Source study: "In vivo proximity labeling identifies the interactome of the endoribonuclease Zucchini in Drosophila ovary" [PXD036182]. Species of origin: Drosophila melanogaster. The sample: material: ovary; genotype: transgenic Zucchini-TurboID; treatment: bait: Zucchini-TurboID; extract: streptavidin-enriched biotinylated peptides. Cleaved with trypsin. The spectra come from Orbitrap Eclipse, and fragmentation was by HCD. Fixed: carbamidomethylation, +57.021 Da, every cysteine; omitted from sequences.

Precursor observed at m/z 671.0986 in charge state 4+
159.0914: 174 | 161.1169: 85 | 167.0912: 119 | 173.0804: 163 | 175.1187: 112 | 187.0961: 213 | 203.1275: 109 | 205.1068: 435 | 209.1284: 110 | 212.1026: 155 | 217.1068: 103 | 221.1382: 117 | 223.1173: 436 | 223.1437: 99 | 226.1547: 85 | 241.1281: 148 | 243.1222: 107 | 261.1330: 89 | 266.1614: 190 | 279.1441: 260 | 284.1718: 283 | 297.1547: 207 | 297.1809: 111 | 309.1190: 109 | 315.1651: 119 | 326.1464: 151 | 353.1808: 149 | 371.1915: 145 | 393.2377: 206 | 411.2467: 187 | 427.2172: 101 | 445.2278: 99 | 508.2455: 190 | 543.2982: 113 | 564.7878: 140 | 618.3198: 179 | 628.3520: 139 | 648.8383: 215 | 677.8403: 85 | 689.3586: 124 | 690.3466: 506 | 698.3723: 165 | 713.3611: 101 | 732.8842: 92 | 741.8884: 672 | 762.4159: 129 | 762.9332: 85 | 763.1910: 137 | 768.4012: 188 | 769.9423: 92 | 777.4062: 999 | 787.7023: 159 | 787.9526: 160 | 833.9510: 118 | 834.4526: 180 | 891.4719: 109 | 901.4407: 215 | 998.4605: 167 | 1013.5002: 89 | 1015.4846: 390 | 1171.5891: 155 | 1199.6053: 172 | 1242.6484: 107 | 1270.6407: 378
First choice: KPFSTEPNNLASVSSYRYSGIVHK
How sure: probable, 90%
Chemical formula: C120H185N33O37
Precursor error: +1.6 ppm
Order not fixed by the main ion series: K1-P2, F3-E6, P7-N8, S14-V22, H23-K24
Identified fragments: 284.17 y2, 648.84 y11^2+, 698.37 y12^2+, 741.89 y13^2+, 777.41 y14^2+, 833.95 y15^2+, 226.15 b2, 690.35 b6, 901.44 b8, 1015.48 b9, 508.25 b9^2+, 564.79 b10^2+, 1199.61 b11, 266.16 y2-18, 732.88 y13-18^2+, 768.40 y14-18^2+, 209.13 b2-17, 543.30 b5-18, 998.46 b9-17, 212.10 PN internal, 326.15 PNN internal, 834.45 y15^2+ 13C